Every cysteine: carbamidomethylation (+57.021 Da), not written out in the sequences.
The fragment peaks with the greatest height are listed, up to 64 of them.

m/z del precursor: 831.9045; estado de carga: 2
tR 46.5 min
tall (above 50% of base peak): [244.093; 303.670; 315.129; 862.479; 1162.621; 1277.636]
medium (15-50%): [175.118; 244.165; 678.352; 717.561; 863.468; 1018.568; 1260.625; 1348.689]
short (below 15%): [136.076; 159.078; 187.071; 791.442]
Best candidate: DAGAADGSGVALFNLER
ID confidence: 0.99
Modified residues: none
Chemical formula: C70H111N21O26
Precursor error: -3.9 ppm
Intensity explained: 75%
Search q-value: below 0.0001
Neutral mass: 1661.794 Da
Residues whose order the peaks leave open: D1-A2, G7-S8, G9-V10, F13-E16
Fragment annotation: {"b3": 244.093, "y7": 862.479, "y11": 1162.621, "b4": 315.129, "y12": 1277.636, "y13": 1348.689, "y9": 1018.568, "y5": 678.352, "y1": 175.118, "y12-NH3": 1260.625, "y6": 791.442, "b2": 187.071, "a2": 159.078}

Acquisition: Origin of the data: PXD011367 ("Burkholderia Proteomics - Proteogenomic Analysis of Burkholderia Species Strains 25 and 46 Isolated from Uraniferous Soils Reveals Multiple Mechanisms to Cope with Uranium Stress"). The sample under study is from Burkholderia sp. H5.7(2011). The protease here was trypsin. These spectra were measured on Q Exactive.